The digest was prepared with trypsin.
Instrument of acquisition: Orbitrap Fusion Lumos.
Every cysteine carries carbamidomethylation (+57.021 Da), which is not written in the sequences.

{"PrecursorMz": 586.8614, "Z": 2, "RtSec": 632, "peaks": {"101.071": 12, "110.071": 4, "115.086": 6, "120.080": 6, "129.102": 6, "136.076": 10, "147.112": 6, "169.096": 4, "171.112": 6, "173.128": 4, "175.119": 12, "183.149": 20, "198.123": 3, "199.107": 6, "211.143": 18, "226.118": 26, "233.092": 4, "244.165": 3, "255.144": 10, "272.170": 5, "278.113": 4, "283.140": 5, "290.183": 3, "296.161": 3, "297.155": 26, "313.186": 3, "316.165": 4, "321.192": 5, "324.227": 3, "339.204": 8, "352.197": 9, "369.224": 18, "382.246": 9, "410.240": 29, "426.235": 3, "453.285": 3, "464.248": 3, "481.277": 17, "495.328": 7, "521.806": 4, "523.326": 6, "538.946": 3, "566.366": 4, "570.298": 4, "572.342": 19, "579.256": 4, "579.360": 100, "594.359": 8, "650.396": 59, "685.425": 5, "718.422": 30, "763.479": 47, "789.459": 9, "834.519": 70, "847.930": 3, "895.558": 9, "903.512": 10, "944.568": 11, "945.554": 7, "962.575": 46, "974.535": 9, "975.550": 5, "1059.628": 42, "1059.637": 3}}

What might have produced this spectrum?
LPQALAPLPPR
Assignment confidence: secure, 99%

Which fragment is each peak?
- y1, 175.12
- y2, 272.17
- y3, 369.22
- y5, 579.36
- y5++, 290.18
- y6, 650.40
- y7, 763.48
- y7++, 382.25
- y8, 834.52
- y9, 962.58
- y10, 1059.63
- b2, 211.14
- b3, 339.20
- b4, 410.24
- b5, 523.33
- b6, 594.36
- y2-NH3, 255.14
- y3-NH3, 352.20
- y9-NH3, 945.55
- y10-NH3++, 521.81
- b3-H2O, 321.19
- a2, 183.15
- a5, 495.33
- a6, 566.37
- int. AP, 169.10
- int. PQ-CO, 198.12
- int. PQ, 226.12
- int. PQA, 297.16
- int. QAL, 313.19
- int. PQALA, 481.28
- imm(Q), 101.07

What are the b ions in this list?
b2, b3, b4, b5 and b6.

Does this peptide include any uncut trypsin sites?
It has none.

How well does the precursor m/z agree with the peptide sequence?
From the calculated m/z, 586.8611, an error of +0.4 ppm follows.